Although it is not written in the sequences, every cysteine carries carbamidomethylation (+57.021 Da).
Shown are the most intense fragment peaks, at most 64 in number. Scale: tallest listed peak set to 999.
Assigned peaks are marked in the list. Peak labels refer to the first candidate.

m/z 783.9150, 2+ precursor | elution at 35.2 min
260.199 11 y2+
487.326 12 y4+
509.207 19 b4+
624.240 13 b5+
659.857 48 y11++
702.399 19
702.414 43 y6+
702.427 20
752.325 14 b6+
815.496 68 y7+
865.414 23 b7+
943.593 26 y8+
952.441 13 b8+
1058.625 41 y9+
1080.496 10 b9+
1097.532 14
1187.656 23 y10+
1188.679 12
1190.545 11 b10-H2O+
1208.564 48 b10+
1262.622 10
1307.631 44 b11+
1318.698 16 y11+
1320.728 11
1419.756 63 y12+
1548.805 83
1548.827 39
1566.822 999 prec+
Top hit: FTMEDKLSQQVIK
Probability: 0.99
Competing matches: -
Chemical formula: C69H115N17O22S; Monoisotopic mass: 1565.8123 Da; Explained intensity: 88%; Backbone bonds with an ion: 11 of 12; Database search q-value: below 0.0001; Species: Chryseobacterium nematophagum; Residues the ladder does not order: I12-K13

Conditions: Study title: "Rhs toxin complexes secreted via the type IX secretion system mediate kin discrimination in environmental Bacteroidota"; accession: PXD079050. The material is from Chryseobacterium nematophagum. Conditions of this sample: material: culture supernatant (secreted proteins); time: overnight culture; extract: TCA precipitation. The proteins underwent trypsin digestion. Which instrument? timsTOF HT.